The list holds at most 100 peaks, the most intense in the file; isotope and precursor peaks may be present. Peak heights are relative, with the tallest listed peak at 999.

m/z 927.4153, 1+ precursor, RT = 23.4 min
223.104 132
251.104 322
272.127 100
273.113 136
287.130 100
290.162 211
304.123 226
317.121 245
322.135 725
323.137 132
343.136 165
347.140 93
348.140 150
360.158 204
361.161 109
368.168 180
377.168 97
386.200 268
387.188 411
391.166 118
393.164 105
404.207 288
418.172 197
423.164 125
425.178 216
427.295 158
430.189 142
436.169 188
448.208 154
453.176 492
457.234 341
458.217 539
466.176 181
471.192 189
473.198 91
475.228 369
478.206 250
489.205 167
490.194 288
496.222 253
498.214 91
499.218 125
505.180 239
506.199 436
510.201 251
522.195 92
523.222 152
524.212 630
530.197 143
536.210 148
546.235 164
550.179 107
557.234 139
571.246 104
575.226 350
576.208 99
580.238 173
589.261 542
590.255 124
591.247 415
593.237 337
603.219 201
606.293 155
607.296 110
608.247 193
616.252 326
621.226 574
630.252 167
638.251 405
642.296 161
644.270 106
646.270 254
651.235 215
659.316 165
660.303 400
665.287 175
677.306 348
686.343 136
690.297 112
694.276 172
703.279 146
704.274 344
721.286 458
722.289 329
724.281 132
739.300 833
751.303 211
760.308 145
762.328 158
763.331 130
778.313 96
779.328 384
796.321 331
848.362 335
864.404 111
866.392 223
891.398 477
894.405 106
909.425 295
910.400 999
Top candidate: SYAMANTGI [99%]
Modifications: none; Monoisotopic mass: 926.4168 Da; Precursor error: -9.4 ppm; Backbone bonds with an ion: 7 of 8
Assigned peaks:
| m/z | ion |
|---|---|
| 223.104 | a2 |
| 251.104 | b2 |
| 273.113 | int(NTG) |
| 287.130 | int(ANT) |
| 290.162 | y3 |
| 317.121 | int(MAN) |
| 322.135 | b3 |
| 323.137 | b3 M+1 |
| 386.200 | y4-H2O |
| 387.188 | y4-NH3 |
| 404.207 | y4 |
| 418.172 | int(MANT) |
| 425.178 | a4 |
| 453.176 | b4 |
| 457.234 | y5-H2O |
| 458.217 | y5-NH3 |
| 496.222 | a5 |
| 506.199 | b5-H2O |
| 524.212 | b5 |
| 589.261 | y6-NH3 |
| 590.255 | y6-NH3 M+1 |
| 606.293 | y6 |
| 607.296 | y6 M+1 |
| 621.226 | b6-NH3 |
| 638.251 | b6 |
| 659.316 | y7-H2O |
| 660.303 | y7-NH3 |
| 677.306 | y7 |
| 721.286 | b7-H2O |
| 722.289 | b7-H2O M+1 |
| 739.300 | b7 |
| 778.313 | b8-H2O |
| 796.321 | b8 |
| 909.425 | parent-H2O |
| 910.400 | parent-NH3 |

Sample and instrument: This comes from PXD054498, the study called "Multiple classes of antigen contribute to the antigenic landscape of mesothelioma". The origin of the sample is Homo sapiens. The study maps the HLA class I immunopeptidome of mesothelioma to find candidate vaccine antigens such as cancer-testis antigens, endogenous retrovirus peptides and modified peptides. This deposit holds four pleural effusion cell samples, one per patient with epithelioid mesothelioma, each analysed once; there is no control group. Conditions of this sample: material: pleural effusion cells; clinical group: epithelioid malignant pleural mesothelioma; extract: HLA class I peptides (W6/32 immunoprecipitation). Digestion protocol: none (no protease). These spectra were measured on Bruker Daltonics timsTOF series.